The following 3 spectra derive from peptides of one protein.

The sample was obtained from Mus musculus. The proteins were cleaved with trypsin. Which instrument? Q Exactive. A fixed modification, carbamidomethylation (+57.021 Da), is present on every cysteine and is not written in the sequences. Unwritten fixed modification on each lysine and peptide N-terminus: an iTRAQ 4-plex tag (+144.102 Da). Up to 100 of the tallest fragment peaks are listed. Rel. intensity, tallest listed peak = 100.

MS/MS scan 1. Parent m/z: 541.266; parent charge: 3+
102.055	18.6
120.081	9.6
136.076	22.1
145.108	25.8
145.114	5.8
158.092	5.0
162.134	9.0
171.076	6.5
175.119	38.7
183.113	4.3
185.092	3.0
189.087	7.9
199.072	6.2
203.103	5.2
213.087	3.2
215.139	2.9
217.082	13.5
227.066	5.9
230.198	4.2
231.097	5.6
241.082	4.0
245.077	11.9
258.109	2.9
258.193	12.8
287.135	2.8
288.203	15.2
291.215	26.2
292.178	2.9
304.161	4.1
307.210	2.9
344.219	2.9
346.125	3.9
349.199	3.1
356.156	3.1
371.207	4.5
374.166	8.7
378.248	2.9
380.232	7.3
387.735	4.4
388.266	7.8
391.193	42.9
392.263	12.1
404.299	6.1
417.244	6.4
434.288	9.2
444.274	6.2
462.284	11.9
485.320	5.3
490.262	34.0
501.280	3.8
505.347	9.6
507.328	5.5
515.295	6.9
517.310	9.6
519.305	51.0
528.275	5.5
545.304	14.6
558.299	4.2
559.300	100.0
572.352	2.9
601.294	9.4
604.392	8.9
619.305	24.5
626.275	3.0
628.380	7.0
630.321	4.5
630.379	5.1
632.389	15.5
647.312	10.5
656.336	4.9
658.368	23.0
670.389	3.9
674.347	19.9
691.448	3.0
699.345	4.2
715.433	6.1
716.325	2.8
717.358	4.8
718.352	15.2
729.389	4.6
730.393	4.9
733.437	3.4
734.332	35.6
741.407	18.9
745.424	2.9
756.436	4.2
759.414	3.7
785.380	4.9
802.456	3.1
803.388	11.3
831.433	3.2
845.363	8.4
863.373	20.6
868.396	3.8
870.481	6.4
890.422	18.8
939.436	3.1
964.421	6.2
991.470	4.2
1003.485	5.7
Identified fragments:
- y1 +R, 175.119
- y2 +E, 304.161
- y3 +S, 391.193
- y4 +V, 490.262
- y5 +E, 619.305
- y6 +D, 734.332
- y7 +E, 863.373
- y8 +T, 964.421
- b1 +L, 258.193
- b2 +W, 444.274
- b3 +D, 559.300
- b4 +V, 658.368
- b5 +T, 759.414
- b7 +ED, 1003.485
- y1-NH3, 158.092
- y2-NH3, 287.135
- y3-NH3, 374.166
- y5-H2O, 601.294
- y6-H2O, 716.325
- y7-H2O, 845.363
- b5-H2O, 741.407
- a1, 230.198
- int SE-CO, 189.087
- int SE-H2O, 199.072
- int TE-CO, 203.103
- int TE-H2O, 213.087
- int SE, 217.082
- int ED-H2O, 227.066
- int TE, 231.097
- int ED, 245.077
- int TED, 346.125
- E immonium, 102.055
- tag ion, 145.108
Candidates:
* LWDVTEDEVSER, probability 99%

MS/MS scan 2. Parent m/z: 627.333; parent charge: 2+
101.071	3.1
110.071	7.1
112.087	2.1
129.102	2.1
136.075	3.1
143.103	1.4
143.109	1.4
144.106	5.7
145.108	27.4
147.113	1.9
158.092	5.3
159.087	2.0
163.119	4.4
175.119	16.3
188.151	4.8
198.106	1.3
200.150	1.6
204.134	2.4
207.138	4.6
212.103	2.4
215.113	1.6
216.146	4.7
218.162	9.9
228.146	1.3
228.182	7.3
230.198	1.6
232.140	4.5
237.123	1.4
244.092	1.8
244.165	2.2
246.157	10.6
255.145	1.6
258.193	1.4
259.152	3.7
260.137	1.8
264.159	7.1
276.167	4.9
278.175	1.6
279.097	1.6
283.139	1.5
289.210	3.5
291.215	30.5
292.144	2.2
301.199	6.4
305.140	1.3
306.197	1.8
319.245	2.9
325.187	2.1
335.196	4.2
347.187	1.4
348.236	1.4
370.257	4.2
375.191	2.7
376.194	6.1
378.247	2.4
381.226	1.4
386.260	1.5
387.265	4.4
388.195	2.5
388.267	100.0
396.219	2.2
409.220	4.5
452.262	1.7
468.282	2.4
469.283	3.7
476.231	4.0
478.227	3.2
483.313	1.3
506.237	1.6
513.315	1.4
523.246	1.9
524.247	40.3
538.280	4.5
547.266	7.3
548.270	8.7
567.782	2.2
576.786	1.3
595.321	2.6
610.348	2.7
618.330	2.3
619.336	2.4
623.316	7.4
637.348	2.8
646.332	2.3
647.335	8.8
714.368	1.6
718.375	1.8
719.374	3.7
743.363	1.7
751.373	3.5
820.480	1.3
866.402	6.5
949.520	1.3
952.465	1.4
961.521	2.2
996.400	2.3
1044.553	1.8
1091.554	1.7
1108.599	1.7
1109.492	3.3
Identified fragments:
- y1 +K, 291.215
- y2 +P, 388.267
- b1 +T, 246.157
- b2 +Y, 409.220
- b3 +D, 524.247
- b4 +V, 623.316
- b5 +Q, 751.373
- b6 +D, 866.402
- y2-H2O, 370.257
- b3-H2O, 506.237
- a1, 218.162
- a2, 381.226
- a4, 595.321
- p-H2O++, 618.330
- int QD, 244.092
- int YD, 279.097
- Q immonium, 101.071
- Y immonium, 136.075
- tag ion, 145.108
Candidates:
* TYDVQDPK, probability 99%

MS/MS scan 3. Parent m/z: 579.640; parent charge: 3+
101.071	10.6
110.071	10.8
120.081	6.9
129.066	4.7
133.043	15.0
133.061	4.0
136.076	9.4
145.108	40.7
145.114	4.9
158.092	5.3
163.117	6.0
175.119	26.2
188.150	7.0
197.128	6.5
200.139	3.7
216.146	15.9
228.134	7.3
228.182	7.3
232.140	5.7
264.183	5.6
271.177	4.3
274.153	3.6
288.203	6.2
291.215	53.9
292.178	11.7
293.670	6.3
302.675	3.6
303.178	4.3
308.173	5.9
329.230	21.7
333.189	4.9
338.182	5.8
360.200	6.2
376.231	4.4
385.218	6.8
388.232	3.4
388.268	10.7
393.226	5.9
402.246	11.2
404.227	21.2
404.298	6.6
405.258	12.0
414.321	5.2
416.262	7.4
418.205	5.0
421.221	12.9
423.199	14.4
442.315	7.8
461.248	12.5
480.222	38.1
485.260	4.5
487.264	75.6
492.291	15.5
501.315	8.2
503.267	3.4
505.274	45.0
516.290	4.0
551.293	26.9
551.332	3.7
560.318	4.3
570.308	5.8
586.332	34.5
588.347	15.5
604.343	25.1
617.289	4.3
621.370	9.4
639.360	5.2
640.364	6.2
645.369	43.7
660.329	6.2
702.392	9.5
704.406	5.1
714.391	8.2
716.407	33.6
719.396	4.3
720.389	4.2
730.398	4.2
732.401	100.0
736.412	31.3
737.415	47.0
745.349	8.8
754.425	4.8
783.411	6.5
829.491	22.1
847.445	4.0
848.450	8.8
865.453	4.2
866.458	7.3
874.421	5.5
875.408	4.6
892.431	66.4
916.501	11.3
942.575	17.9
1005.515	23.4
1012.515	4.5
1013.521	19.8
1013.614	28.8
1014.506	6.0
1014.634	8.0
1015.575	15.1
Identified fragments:
- y1 +R, 175.119
- y2 +L, 288.203
- y3 +N, 402.246
- y4 +V, 501.315
- y5 +S, 588.347
- y6 +G, 645.369
- y8 +CS, 892.431
- b1 +S, 232.140
- b2 +T, 333.189
- b3 +A, 404.227
- b4 +T, 505.274
- b5 +V, 604.343
- b6 +Q, 732.401
- b8 +IC, 1005.515
- y1-NH3, 158.092
- y2-NH3, 271.177
- y3-NH3, 385.218
- y8-H2O, 874.421
- y8-NH3, 875.408
- b4-H2O, 487.264
- b5-H2O, 586.332
- b6-H2O, 714.391
- a3, 376.231
- a6, 704.406
- Q immonium, 101.071
- C(cam) immonium, 133.043
- tag ion, 145.108
Candidates:
* STATVQICSGSVNLR, probability 99%

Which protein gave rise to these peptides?
Protein odr-4 homolog (Odr4, Q4PJX1).

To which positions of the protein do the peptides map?
LWDVTEDEVSER (124-135), TYDVQDPK (151-158), STATVQICSGSVNLR (267-281).

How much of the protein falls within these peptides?
The peptides include 35 of the 447 residues of the protein (8%).